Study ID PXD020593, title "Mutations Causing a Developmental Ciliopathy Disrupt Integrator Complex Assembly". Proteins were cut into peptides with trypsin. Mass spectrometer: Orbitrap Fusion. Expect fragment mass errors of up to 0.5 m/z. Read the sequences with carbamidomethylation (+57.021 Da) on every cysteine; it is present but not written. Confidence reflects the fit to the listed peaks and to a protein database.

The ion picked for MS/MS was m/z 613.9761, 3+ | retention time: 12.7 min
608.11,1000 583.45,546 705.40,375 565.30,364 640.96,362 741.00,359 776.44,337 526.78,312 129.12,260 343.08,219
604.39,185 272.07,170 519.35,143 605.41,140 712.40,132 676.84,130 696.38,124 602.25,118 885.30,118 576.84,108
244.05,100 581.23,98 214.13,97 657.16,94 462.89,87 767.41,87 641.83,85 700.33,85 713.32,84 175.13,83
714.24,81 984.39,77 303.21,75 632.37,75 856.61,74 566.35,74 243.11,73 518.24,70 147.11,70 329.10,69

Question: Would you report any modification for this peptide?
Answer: The answer is no.

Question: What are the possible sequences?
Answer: QCAAEDIPAVNRPDRK
Estimated probability: 0.99

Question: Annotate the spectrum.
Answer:
129.12  y1-H2O
147.11  y1
272.07  b2-NH3
303.21  y2
343.08  b3-NH3
519.35  b10-H2O++
526.78  y9++
565.30  b15+++
583.45  y10++
608.11  p-H2O+++
640.96  y11++
657.16  b6-H2O
696.38  y12-H2O++
705.40  y12++
741.00  y13++
767.41  y6-H2O or y14-H2O++
776.44  y14++
856.61  y15++
885.30  b8

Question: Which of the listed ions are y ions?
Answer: y1, y2, y9, y10, y11, y12, y13, y14 and y15.

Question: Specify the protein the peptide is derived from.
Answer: Hyrax (hyx, Q9VHI1, Drosophila melanogaster), residues 77 to 92.

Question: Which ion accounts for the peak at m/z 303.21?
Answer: The identity of the m/z 303.21 peak is y2: the last 2 residues (RK), charge 1+.

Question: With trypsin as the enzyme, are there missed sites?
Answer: Yes, 1: after R15.